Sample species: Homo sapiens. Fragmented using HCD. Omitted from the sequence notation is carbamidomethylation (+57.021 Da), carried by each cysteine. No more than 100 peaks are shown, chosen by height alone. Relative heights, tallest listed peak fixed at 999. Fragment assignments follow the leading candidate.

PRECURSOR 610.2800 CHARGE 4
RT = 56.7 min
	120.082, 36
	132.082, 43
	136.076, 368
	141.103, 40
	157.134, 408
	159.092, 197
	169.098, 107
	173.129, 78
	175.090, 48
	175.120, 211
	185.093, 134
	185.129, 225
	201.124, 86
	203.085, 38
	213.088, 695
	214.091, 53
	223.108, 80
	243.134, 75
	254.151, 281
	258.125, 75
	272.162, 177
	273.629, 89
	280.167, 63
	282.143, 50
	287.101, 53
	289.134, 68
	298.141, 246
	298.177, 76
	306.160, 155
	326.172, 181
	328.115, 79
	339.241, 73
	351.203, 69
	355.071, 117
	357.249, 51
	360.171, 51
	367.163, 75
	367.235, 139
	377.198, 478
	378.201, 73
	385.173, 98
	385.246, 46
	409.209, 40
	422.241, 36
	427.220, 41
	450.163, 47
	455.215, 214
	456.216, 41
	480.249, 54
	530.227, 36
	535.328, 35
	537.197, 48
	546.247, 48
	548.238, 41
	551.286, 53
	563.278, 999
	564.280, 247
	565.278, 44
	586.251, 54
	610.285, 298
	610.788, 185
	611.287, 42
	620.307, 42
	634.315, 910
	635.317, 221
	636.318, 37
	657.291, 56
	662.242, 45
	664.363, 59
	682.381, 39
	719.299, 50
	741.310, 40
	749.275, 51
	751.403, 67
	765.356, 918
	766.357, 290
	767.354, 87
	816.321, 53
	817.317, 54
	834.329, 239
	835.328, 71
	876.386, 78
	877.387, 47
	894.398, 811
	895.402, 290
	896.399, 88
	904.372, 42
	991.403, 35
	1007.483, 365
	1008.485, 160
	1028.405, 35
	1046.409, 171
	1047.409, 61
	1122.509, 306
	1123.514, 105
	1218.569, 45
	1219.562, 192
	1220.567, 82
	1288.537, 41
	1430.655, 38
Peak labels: 136.08 (Imm-Y), 141.10 (internal PA-CO), 157.13 (a2), 159.09 (Imm-W), 169.10 (internal PA), 173.13 (internal LS-CO), 175.09 (internal MA-CO), 175.12 (y1), 185.09 (internal DP-CO), 185.13 (b2), 201.12 (internal LS), 203.09 (internal MA), 213.09 (internal DP), 214.09 (internal DP isotope), 243.13 (internal IE), 254.15 (b3-H2O), 258.13 (internal AW), 272.16 (b3), 273.63 (y4-NH3^2+), 280.17 (internal SLP-H2O), 282.14 (y4^2+), 289.13 (y2-NH3), 298.14 (internal PAE), 298.18 (internal SLP), 306.16 (y2), 326.17 (internal PDI), 328.12 (internal N[Deamidated]DP), 357.25 (a4), 360.17 (y3-NH3), 367.24 (b4-H2O), 377.20 (y3), 378.20 (y3 isotope), 385.17 (internal PAES), 385.25 (b4), 455.22 (internal PDIE), 456.22 (internal PDIE isotope), 535.33 (b6-H2O), 546.25 (y4-NH3), 548.24 (internal PAESY), 563.28 (y4), 564.28 (y4 isotope), 565.28 (y4 2nd isotope), 610.29 (p^4+), 634.32 (y5), 635.32 (y5 isotope), 636.32 (y5 2nd isotope), 657.29 (internal PDIEMA), 664.36 (b7-H2O), 682.38 (b7), 751.40 (b8-H2O), 765.36 (y6), 766.36 (y6 isotope), 767.35 (y6 2nd isotope), 876.39 (y7-H2O), 877.39 (y7-H2O isotope), 894.40 (y7), 895.40 (y7 isotope), 896.40 (y7 2nd isotope), 1007.48 (y8), 1008.49 (y8 isotope), 1122.51 (y9), 1123.51 (y9 isotope), 1219.56 (b12), 1220.57 (b12 isotope)
Call: ALSLPAESYGN[Deamidated]DPDIEMAWAMR [65%] or ALSLPAESYGNDPDIEMAWAMR isolated at M+1 [30%]
Deamidation and a 13C precursor both add about 1 Da.
Protein: Protein PBDC1 (PBDC1, Q9BVG4)
Protein's organism: Homo sapiens